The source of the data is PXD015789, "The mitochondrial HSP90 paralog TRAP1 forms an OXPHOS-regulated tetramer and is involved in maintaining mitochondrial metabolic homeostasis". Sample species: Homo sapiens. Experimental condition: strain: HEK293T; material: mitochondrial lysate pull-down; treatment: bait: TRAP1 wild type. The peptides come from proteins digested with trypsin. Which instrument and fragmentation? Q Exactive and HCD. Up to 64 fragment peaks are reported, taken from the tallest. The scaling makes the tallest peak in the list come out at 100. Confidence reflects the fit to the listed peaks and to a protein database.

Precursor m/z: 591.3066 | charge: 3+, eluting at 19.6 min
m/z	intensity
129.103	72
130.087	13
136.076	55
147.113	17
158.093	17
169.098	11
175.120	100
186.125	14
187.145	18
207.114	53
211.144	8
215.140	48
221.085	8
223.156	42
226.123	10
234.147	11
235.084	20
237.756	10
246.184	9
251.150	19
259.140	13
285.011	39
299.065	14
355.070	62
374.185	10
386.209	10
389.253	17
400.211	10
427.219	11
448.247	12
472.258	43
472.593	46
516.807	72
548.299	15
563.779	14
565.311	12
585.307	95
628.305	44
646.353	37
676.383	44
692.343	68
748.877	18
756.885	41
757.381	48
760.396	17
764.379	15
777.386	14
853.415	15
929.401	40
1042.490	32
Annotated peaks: y1 +R at 175.120, y3 +LT at 389.253, y5 +EQ at 646.353, y6 +N at 760.396, y10^2+ at 565.311, y12^3+ +RE at 472.258, b6^2+ at 400.211, b10^2+ at 563.779, b11^2+ +E at 628.305, b12^2+ +Q at 692.343, b13^2+ +L at 748.877, y1-NH3 at 158.093, y2-NH3 at 259.140, y3-H2O^2+ at 186.125, y13-NH3^2+ at 756.885, b7-NH3 at 853.415, b7-NH3^2+ at 427.219, a2 at 215.140, prec-H2O^3+ at 585.307, y12^3+ 13C at 472.593, y13-NH3^2+ 13C at 757.381
Shortlist:
1. ELDRERAAANEQLTR - 0.99
Monoisotopic mass: 1770.8973 Da
Explained intensity: 49%
Cleavages seen: 9 of 14
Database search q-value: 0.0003
Protein: MICOS complex subunit MIC19 (CHCHD3, Q9NX63)
Position in protein: 90-104